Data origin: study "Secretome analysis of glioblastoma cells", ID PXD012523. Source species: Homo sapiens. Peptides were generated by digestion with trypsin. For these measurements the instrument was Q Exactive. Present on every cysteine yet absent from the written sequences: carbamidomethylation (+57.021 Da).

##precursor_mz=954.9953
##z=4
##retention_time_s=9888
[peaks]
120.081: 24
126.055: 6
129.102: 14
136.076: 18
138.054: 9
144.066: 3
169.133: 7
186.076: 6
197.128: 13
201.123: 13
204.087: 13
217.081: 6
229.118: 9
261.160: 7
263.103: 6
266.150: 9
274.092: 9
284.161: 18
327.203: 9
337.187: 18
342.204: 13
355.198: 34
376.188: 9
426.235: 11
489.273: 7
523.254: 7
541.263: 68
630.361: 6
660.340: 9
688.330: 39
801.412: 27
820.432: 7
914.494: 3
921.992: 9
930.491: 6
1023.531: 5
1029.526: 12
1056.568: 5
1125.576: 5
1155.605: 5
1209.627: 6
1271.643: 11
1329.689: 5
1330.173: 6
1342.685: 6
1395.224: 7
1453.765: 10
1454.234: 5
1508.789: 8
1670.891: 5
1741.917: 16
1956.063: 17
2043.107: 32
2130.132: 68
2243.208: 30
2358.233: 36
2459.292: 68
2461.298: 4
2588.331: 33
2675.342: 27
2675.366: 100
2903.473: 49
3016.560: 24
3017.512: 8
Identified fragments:
immonium F	120.081
y1-H2O	129.102
a2	169.133
b2	197.128
IS internal	201.123
SE internal	217.081
LD internal	229.118
FL internal	261.160
DF internal	263.103
b3-H2O	266.150
b3	284.161
a4	327.203
b4-H2O	337.187
LLD internal	342.204
b4	355.198
DFL internal	376.188
b5	426.235
DFLL internal	489.273
b6-H2O	523.254
b6	541.263
y5	630.361
a7	660.340
b7	688.330
b8	801.412
y23 3+	820.432
b9	914.494
y17 2+	921.992
b10	1029.526
y20-H2O 2+	1056.568
y11	1271.643
y12	1342.685
y28 2+	1508.789
y15	1670.891
y16	1741.917
y18	1956.063
y19	2043.107
y20	2130.132
y21	2243.208
y22	2358.233
y23	2459.292
y24	2588.331
y25	2675.366
y27	2903.473
y28	3016.560
ID: [Delta:H(2)C(2)]-LGSAADFLLDISETDLSSLTASIKAPSGRDEPCLLK, 0.90
Modifications: an acetaldehyde adduct on the N-terminus | Intensity explained: 85% | Backbone bonds with an ion: 23 of 35 | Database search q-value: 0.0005 | Protein's organism: Homo sapiens